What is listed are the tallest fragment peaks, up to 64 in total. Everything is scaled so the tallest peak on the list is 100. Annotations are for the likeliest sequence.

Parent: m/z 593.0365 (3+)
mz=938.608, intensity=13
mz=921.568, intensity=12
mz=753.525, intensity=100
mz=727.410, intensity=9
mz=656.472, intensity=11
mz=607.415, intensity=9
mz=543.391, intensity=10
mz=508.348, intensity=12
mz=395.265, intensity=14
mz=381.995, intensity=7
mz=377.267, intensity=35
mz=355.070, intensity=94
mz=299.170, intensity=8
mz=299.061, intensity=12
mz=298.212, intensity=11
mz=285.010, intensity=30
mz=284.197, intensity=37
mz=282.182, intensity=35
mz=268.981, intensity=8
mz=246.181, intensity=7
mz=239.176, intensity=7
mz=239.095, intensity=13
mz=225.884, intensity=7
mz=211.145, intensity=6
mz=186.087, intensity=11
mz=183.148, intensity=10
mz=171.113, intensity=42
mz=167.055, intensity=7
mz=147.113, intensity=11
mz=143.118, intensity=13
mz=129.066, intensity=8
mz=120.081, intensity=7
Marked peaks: {"GA internal": 129.07, "a2": 143.12, "y1": 147.11, "b2": 171.11, "PL-CO internal": 183.15, "GQ internal": 186.09, "PL internal": 211.15, "y2": 246.18, "PLA internal": 282.18, "b3": 284.20, "AIL internal": 298.21, "IGQ internal": 299.17, "y7(2+)": 377.27, "PLAL internal": 395.27, "PLALL internal": 508.35, "y5": 543.39, "PLALLV internal": 607.42, "y6": 656.47, "y7": 753.53, "y9-NH3": 921.57, "y9": 938.61}
Proposed sequence: VAILGASGGIGQPLALLVK, probability 0.90
Mods: none; Molecular formula: C82H145N21O22; Monoisotopic mass: 1776.0873 Da; Precursor error: +0.2 ppm; Share of listed intensity explained: 67%; Protein: malate dehydrogenase (A0A3Q7GH43); Location: 212-230; Precursor neutral mass: 1776.088 Da; Stretches of unproven order: V1-A2, L4-I10, G11-Q12, A15-L17

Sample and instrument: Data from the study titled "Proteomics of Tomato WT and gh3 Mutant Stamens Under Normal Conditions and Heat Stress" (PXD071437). Taxonomy: Solanum lycopersicum. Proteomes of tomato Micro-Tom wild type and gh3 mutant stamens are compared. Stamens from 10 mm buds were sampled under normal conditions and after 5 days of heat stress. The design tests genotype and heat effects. Sample conditions: strain: Micro-Tom; material: stamens from 10 mm floral buds. The protease here was trypsin. The instrument in this experiment was Q Exactive.